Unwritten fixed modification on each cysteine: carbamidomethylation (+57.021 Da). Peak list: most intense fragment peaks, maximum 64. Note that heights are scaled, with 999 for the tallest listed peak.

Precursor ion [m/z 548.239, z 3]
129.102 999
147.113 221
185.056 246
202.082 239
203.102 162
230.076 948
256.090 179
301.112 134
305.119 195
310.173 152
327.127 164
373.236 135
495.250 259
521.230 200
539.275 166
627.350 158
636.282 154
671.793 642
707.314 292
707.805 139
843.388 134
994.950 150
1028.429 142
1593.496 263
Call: DNAADKADAM[Oxidation]EGQYK
Confidence: confident
Backbone bonds with an ion: 7 of 14 | Source protein: Tropomyosin (PSYICH_LOCUS13360, A0A9P0GJV2) | Location: 16-30 | Taxon: Psylliodes chrysocephalus | Neutral mass: 1641.695 Da
Marked peaks: 129.102 = y(1)-H2O, 230.076 = b(2), 671.793 = y(12)^2, 707.314 = y(13)^2, 495.250 = y(4), 202.082 = a(2), 147.113 = y(1), 636.282 = y(11)^2, 310.173 = y(2), 1028.429 = y(9), 301.112 = b(3)

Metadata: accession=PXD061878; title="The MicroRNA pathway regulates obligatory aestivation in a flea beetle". Species of origin: Psylliodes chrysocephalus. Sample details: material: whole body, adult females (pool of 4). Enzyme: trypsin. Fragmentation: HCD; instrument: Q Exactive.